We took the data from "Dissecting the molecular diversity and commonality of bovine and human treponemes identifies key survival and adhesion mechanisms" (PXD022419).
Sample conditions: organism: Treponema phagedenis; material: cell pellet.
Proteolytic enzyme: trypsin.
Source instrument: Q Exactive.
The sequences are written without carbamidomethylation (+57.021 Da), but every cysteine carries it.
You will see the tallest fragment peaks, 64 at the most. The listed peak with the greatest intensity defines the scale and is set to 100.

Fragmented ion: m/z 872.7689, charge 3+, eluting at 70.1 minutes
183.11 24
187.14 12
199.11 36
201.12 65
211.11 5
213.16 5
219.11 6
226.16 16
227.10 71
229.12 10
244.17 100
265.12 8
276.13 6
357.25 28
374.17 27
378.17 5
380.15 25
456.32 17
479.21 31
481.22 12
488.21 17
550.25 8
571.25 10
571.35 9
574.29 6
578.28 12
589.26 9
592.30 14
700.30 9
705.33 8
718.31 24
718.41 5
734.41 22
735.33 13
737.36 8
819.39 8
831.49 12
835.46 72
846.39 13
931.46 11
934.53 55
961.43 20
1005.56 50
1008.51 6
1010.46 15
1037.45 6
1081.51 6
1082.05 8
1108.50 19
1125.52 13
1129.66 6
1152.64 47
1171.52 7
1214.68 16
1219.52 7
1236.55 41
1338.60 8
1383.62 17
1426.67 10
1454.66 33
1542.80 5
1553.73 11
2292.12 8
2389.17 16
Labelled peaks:
y2 +PK	244.17
y3 +L	357.25
y4 +V	456.32
y5 +D	571.35
y6 +Y	734.41
y7 +T	835.46
y8 +V	934.53
y9 +A	1005.56
y10 +F	1152.64
y13 +DFQ	1542.80
b2 +EV	229.12
y2-18	226.16
b2-18	211.11
b10-18	1171.52
a2	201.12
internal PEF	374.17
internal YDV	378.17
internal TYD	380.15
internal VTYD	479.21
internal PEFN	488.21
internal PEFNT	589.26
internal PEFNTE	718.31
What it could be:
  EVPEFNTEKDFQFAVTYDVLPK: 99%
Modified residues: none
Molecular formula: C122H178N26O38
Matched intensity: 53%
Backbone bonds with an ion: 11 of 21
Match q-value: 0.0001
Protein: Trigger factor (tig, A0AAE6M8H5)
Location: 106-127
Observed mass: 2615.285 Da